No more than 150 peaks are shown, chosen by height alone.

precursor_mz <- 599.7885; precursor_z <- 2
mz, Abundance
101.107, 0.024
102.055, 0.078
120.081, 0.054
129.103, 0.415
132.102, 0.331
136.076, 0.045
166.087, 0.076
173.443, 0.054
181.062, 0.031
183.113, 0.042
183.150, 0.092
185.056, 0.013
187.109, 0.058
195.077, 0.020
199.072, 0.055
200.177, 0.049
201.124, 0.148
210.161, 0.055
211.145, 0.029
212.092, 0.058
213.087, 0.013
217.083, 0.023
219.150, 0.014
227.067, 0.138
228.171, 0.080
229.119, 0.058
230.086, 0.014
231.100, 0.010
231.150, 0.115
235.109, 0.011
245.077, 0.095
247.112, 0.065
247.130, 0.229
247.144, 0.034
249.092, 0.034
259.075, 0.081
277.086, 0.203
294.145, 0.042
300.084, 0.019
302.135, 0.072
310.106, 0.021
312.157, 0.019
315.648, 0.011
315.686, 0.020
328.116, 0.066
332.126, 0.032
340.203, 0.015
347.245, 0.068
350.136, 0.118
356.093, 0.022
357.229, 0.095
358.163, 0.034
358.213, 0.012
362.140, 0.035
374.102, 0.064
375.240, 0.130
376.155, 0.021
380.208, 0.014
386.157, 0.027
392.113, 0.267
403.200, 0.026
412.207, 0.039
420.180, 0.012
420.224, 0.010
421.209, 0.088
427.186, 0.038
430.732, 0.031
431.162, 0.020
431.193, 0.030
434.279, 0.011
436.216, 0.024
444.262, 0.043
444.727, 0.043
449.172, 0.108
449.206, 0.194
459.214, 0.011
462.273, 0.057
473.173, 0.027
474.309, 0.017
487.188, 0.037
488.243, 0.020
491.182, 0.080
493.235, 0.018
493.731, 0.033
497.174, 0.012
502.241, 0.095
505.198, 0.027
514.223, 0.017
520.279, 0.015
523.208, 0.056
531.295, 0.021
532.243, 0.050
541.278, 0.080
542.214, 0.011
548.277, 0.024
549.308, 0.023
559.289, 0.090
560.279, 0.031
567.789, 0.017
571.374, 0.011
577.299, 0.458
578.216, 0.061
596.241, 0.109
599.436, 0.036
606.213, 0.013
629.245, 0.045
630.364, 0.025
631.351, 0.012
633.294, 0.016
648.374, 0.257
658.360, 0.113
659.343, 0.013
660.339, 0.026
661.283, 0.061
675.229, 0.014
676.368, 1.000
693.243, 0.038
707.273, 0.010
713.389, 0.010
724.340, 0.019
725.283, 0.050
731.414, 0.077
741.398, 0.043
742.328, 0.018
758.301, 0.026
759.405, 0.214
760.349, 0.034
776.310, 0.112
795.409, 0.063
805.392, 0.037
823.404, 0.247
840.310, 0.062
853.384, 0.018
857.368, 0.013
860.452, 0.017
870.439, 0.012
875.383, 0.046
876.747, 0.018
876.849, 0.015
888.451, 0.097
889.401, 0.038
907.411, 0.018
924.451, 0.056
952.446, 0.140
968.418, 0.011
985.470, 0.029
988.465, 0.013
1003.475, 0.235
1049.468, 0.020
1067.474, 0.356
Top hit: KVFSDVM(ox)EDL, 99%
Mods: oxidation on M7; Elemental formula: C52H83N11O19S; Calculated mass: 1197.5587 Da; Error: +3.1 ppm; Share of listed intensity explained: 66%; Cleavages seen: 8 of 9; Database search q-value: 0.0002; Protein: Ribonucleoside-diphosphate reductase large subunit (RRM1, P23921); Location: 92-101; Order not shown by the fragments: K1-V2
Marked peaks: a1+ = 101.107, Imm-E = 102.055, Imm-F = 120.081, y1+ = 132.102, a2+ = 200.177, b2-H2O+ = 210.161, b2-NH3+ = 211.145, internal ED-CO = 217.083, internal VF-CO = 219.150, internal ED-H2O = 227.067, b2+ = 228.171, y2-H2O+ = 229.119, internal FS = 235.109, internal ED = 245.077, internal VM(ox) = 247.112, y2+ = 247.130, internal VF = 247.144, internal M(ox)E-CO = 249.092, internal M(ox)E-H2O = 259.075, internal M(ox)E = 277.086, internal SDV = 302.135, internal FSD-H2O = 332.126, a3+ = 347.245, internal FSD = 350.136, b3-H2O+ = 357.229, y3-H2O+ = 358.163, b3-NH3+ = 358.213, internal DVM(ox) = 362.140, internal M(ox)ED-H2O = 374.102, b3+ = 375.240, internal VM(ox)E = 376.155, internal M(ox)ED = 392.113, b7-H2O++ = 403.200, b7++ = 412.207, a4+ = 434.279, b4-H2O+ = 444.262, internal SDVM(ox) = 449.172, internal VFSD = 449.206, b4+ = 462.273, internal DVM(ox)E = 491.182, y4-H2O+ = 505.198, y4+ = 523.208, a5+ = 549.308, b5-H2O+ = 559.289, p-CH4SO++ = 567.789, b5+ = 577.299, a6+ = 648.374, b6-H2O+ = 658.360, b6-NH3+ = 659.343, b6+ = 676.368, b7-CH4SO+ = 759.405, a7+ = 795.409, b7-H2O+ = 805.392, b7+ = 823.404, b8-CH4SO+ = 888.451, y8-CH4SO+ = 907.411, a8+ = 924.451, b8+ = 952.446, b9-CH4SO+ = 1003.475, b9-H2O+ = 1049.468, b9+ = 1067.474

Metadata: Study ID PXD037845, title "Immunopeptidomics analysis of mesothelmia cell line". Sample organism: Homo sapiens. Proteolytic digestion was not part of the sample preparation. Instrument = Orbitrap Fusion.